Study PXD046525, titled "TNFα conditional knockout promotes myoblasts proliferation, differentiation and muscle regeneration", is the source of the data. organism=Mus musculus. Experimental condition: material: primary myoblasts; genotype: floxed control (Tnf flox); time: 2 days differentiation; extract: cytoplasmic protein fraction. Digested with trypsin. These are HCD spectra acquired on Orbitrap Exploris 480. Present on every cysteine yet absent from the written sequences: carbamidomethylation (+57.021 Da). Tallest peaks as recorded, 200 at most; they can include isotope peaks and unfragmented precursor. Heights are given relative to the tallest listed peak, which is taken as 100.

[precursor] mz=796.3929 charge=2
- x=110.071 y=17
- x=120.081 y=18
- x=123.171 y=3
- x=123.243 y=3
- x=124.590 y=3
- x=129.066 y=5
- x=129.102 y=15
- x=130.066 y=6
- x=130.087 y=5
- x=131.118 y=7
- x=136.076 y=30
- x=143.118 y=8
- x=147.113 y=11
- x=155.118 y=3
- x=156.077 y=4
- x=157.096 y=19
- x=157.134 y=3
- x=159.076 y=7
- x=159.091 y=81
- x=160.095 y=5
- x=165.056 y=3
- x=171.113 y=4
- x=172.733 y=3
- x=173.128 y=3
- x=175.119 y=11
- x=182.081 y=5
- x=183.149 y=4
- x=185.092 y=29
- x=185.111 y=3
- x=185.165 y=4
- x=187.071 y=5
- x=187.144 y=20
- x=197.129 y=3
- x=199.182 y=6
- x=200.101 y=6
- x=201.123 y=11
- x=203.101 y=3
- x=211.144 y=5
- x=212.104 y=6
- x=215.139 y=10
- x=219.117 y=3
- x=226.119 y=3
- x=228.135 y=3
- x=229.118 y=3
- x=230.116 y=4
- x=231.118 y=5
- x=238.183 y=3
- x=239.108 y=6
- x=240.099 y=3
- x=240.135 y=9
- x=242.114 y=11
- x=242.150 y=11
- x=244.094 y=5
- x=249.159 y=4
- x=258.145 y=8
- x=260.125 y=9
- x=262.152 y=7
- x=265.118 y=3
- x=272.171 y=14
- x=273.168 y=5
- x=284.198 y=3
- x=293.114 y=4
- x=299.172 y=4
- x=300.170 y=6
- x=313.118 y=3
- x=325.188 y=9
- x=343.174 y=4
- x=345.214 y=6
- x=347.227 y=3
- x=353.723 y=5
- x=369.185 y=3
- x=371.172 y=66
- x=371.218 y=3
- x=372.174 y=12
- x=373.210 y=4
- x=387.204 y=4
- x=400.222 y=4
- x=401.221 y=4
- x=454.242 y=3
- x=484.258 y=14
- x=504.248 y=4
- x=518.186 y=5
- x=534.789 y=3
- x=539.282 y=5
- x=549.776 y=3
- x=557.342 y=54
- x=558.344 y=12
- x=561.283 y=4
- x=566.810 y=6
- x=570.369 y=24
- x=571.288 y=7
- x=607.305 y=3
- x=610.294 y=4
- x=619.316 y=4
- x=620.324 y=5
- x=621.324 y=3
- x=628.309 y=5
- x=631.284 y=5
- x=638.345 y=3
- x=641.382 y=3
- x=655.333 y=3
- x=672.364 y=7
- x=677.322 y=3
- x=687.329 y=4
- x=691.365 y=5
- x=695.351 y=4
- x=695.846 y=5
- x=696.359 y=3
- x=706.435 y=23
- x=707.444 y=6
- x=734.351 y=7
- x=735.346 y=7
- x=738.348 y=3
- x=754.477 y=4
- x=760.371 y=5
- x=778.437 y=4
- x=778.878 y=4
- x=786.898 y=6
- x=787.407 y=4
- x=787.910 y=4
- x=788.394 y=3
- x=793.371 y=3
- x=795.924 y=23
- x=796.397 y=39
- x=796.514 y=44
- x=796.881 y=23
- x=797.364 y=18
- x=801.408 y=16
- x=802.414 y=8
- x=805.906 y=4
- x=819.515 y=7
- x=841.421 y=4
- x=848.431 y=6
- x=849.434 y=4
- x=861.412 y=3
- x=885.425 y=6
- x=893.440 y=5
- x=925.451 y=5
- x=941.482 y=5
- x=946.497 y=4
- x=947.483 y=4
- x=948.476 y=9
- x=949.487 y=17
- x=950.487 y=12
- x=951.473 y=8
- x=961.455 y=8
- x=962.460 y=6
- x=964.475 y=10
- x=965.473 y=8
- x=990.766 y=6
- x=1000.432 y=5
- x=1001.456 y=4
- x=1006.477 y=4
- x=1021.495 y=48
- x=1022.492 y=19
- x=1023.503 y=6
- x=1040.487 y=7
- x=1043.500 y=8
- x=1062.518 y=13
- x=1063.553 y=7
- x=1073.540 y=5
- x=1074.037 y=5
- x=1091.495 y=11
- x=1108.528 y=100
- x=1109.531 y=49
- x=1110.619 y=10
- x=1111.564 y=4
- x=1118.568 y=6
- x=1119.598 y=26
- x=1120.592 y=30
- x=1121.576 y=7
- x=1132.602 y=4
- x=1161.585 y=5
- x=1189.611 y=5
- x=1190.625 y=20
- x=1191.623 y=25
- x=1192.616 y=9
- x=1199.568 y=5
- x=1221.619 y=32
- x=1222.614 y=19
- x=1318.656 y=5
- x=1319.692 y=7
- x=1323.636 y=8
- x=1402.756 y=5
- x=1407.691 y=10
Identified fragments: 175.119 [y1], 262.152 [y2], 557.342 [y5], 672.364 [y6], 801.408 [y7], 964.475 [y8], 1021.495 [y9], 1108.528 [y10], 1221.619 [y11], 1407.691 [y12], 185.092 [b2], 371.172 [b3], 484.258 [b4], 571.288 [b5], 628.309 [b6], 1091.495 [y10-17], 695.351 [y12-18(2+)], 610.294 [b6-18], 157.096 [a2], 343.174 [a3], 796.397 [precursor(2+)], 173.128 [LS-28 internal], 197.129 [PV internal], 201.123 [LS internal], 240.135 [LSG-18 internal], 258.145 [LSG internal], 265.118 [YE-28 internal], 293.114 [YE internal], 300.170 [WL internal], 387.204 [WLS internal], 136.076 [imm(Y)], 159.091 [imm(W)], 160.095 [imm(W) 13C], 372.174 [b3 13C], 558.344 [y5 13C], 802.414 [y7 13C], 965.473 [y8 13C], 1022.492 [y9 13C], 1023.503 [y9 13C2], 1109.531 [y10 13C], 1222.614 [y11 13C]
Proposed sequence: (+26.02)-SAWLSGYEDPVVSR
Confidence in the match: 85%
Next best: none of these [15%]
Source protein: Prolyl 4-hydroxylase subunit alpha-1 (P4ha1, Q60715)
Position in protein: 383-396
Measured neutral mass: 1590.771 Da
Order not fixed by the main ion series: S1-A2, P10-V12